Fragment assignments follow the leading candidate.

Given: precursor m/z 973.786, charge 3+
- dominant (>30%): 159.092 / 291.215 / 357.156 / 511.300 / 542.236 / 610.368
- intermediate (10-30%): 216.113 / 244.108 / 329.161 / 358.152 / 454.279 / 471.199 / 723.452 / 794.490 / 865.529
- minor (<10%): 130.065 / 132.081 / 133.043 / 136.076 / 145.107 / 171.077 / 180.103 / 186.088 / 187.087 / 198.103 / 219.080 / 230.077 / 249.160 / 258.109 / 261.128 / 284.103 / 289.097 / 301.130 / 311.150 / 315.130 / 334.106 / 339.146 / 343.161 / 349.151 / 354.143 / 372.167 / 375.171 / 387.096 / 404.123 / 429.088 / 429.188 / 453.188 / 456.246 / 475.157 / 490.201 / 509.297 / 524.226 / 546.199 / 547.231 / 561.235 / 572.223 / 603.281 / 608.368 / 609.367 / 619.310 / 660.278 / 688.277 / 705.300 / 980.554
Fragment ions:
m/z 291.215: y1 +K[iTRAQ4plex]
m/z 454.279: y2 +Y
m/z 511.300: y3 +G
m/z 610.368: y4 +V
m/z 723.452: y5 +I
m/z 794.490: y6 +A
m/z 865.529: y7 +A
m/z 980.554: y8 +D
m/z 171.077: b2 +[Acetyl]-AG
m/z 357.156: b3 +W
m/z 471.199: b4 +N
m/z 542.236: b5 +A
m/z 705.300: b6 +Y
m/z 339.146: b3-H2O
m/z 453.188: b4-H2O
m/z 524.226: b5-H2O
m/z 688.277: b6-NH3
m/z 329.161: a3
m/z 186.088: int NA
m/z 216.113: int GW-CO
m/z 219.080: int M[Oxidation]A
m/z 230.077: int DN
m/z 244.108: int GW
m/z 258.109: int DAA
m/z 261.128: int LM[Oxidation]
m/z 289.097: int C[Carbamidomethyl]Q
m/z 301.130: int WN
m/z 315.130: int QDA
m/z 334.106: int M[Oxidation]AD
m/z 343.161: int IDN
m/z 349.151: int NAY
m/z 358.152: int GWN
m/z 372.167: int WNA
m/z 375.171: int NLM[Oxidation]
m/z 404.123: int C[Carbamidomethyl]QD
m/z 429.188: int GWNA
m/z 456.246: int IDNL
m/z 475.157: int C[Carbamidomethyl]QDA
m/z 490.201: int DNLM[Oxidation]
m/z 133.043: Imm-C(cam)
m/z 136.076: Imm-Y
m/z 159.092: Imm-W
Candidate peptides:
- [Acetyl]-AGWNAYIDNLM[Oxidation]ADGTC[Carbamidomethyl]QDAAIVGYK[iTRAQ4plex] 0.99
Modifications: acetylation on the N-terminus, oxidation on M11, carbamidomethylation on C16 and an iTRAQ 4-plex tag on K25
Formula: C124[13C]3H191N32[15N]O42S2
Explained intensity: 91%
Bond coverage: 13 of 24
Source protein: Profilin-1 (PFN1, P07737)
Residues: 2-26
Species: Homo sapiens
Observed mass: 2918.336 Da

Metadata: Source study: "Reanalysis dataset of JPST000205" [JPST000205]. The biological source of the sample is Homo sapiens. iTRAQ 4-plex labelled peptides from HCT116 clones, SCX fractionation, reversed-phase LC-MS/MS on LTQ Orbitrap Velos with HCD (and CID) fragmentation. Conditions of this sample: strain: HCT116; material: cells; health: colorectal cancer; itraq mix: metastatic clone (116, 117) vs non-metastatic parent clone (114, 115). The digesting enzyme was trypsin. Instrument of acquisition: LTQ Orbitrap Velos.